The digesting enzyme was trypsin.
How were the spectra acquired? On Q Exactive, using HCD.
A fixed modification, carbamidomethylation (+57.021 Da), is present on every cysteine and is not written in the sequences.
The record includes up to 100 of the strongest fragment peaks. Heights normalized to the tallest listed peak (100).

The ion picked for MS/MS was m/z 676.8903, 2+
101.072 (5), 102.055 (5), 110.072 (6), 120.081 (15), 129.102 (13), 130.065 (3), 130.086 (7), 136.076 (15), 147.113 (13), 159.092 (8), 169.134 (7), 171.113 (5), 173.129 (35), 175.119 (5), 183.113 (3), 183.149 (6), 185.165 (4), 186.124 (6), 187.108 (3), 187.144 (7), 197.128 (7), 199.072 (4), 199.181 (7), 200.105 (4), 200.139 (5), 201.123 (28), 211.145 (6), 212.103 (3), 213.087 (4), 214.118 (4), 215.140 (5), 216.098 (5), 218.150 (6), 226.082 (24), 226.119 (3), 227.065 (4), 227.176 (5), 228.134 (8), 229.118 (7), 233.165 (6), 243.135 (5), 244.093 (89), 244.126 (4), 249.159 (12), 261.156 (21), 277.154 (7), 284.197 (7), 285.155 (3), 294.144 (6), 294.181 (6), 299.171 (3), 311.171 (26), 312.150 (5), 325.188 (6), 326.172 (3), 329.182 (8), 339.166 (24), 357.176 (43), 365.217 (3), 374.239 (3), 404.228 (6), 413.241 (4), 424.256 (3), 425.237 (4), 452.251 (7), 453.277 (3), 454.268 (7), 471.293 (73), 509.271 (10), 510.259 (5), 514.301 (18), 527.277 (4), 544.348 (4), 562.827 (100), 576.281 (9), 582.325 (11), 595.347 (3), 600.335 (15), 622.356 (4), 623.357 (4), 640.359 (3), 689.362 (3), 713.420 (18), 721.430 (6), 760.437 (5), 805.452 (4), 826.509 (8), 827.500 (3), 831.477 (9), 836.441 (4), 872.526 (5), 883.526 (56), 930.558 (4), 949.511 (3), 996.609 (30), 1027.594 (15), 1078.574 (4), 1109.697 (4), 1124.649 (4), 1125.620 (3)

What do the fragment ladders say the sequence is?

The 2+ precursor ion, m/z 676.8903, has neutral mass 1351.766 Da.

y ladder as read from the C-terminus, with water plus a proton (19.018) as the base:
y1 147.113: +128.095 = K
y2 261.156: +114.043 = N
y3 374.239: +113.083 = L/I
y4 471.293: +97.054 = P
y5 600.335: +129.042 = E
y6 713.420: +113.085 = L/I
y7 826.509: +113.089 = L/I
y8 883.526: +57.017 = G
y9 996.609: +113.083 = L/I
y10 1109.697: +113.088 = L/I
Final y -> MH+: 243.08 = a gap that fits D + Q, or E + N (order open)

Reading the b ions from the N-terminus, with a proton (1.007) as the start:
b2 244.093: +243.086 = a gap that fits D + Q, or E + N, or G + W (order open)
b3 357.176: +113.083 = L/I
b5 527.277: +170.101 = a gap that fits A + V, or G + L/I (order open)

Together the steps give <gap 243.086>LLGLLEPLNK, with each open stretch written as its mass. Any L could be I.

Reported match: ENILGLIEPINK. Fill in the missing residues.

The gap of 243.086 is EN, calculated 243.086.
Whole peptide: calculated 1351.771 Da, measured 1351.766.

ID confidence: 0.99
Annotation:
- a1, 102.055
- y1-H2O, 129.102
- y1-NH3, 130.086
- y1, 147.113
- int(LG), 171.113
- int(PI-CO), 183.149
- int(IL-CO), 199.181
- int(NI-CO), 200.139
- int(PI), 211.145
- int(IE-CO), 215.140
- a2, 216.098
- b2-H2O, 226.082
- b2-NH3, 227.065
- int(IL), 227.176
- int(NI), 228.134
- int(IE), 243.135
- b2, 244.093
- y2, 261.156
- int(ILG), 284.197
- int(PIN), 325.188
- a3, 329.182
- b3-H2O, 339.166
- b3, 357.176
- y3, 374.239
- int(GLIE), 413.241
- b4-H2O, 452.251
- y4-NH3, 454.268
- y4, 471.293
- b5-H2O, 509.271
- b5-NH3, 510.259
- b5, 527.277
- y5-H2O, 582.325
- y5, 600.335
- b6-H2O, 622.356
- y6, 713.420
- y7, 826.509
- y8, 883.526
- y9, 996.609
- y10, 1109.697